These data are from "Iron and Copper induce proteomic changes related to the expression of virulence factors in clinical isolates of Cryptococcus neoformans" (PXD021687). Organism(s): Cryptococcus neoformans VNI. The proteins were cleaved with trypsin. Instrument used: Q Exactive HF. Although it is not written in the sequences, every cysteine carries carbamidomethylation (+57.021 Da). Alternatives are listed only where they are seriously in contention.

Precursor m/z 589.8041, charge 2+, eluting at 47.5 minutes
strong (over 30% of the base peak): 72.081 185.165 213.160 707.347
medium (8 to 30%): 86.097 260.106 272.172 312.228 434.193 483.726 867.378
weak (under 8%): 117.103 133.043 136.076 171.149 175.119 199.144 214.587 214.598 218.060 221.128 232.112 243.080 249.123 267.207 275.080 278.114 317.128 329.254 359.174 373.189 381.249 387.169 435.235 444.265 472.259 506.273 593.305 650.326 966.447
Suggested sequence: LVVCGGSAYPR
Certainty: 99%
PTMs: only the fixed ones; Formula: C51H83N15O15S; Bond coverage: 9 of 10; Source protein: Serine hydroxymethyltransferase (CNAG_04601, J9VY95); Position in protein: 212-222; Residues the ladder does not order: L1-V2
Interpreted peaks: {"immonium V": 72.081, "immonium L/I": 86.097, "immonium C(cam)": 133.043, "immonium Y": 136.076, "internal VV-CO": 171.149, "y1": 175.119, "a2": 185.165, "internal VV": 199.144, "b2": 213.160, "internal CG": 218.060, "internal VC-CO": 232.112, "internal VC": 260.106, "y2": 272.172, "internal CGG": 275.080, "b3": 312.228, "internal VCG": 317.128, "internal VVC": 359.174, "y8++": 434.193, "y3": 435.235, "a4": 444.265, "b4": 472.259, "y9++": 483.726, "y4": 506.273, "y5": 593.305, "y6": 650.326, "y7": 707.347, "y8": 867.378, "y9": 966.447}